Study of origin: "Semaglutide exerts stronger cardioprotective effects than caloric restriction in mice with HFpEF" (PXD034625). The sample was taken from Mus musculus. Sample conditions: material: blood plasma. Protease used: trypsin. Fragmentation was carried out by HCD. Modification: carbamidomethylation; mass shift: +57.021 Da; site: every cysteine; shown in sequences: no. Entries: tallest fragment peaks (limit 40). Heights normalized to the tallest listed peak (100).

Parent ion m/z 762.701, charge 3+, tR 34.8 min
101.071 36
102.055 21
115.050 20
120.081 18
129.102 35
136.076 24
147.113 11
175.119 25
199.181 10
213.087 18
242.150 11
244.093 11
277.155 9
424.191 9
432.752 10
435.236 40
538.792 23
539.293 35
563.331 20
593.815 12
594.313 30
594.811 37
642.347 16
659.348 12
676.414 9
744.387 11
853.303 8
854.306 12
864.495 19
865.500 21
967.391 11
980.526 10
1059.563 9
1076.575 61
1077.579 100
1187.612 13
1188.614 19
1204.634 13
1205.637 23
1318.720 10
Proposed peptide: GGETSEMYLIQ[Deamidated]PDTSIKPYR - 45%; GGETSEMYLIQPDTSIKPYR at M+1 - 30%
The extra dalton could be deamidation or an isotope peak.
Peaks accounted for, taking the likeliest candidate:
102.055: immonium E
115.050: b2+
136.076: immonium Y
175.119: y1+
213.087: internal PD
244.093: b3+
277.155: internal YL
432.752: y7++
435.236: y3+
538.792: y9++
563.331: y4+
594.313: y10-H2O++
594.811: y10-H2O++ 13C
642.347: internal PDTSIK
676.414: y5+
864.495: y7+
865.500: y7+ 13C
1076.575: y9+
1187.612: y10-H2O+
1188.614: y10-H2O+ 13C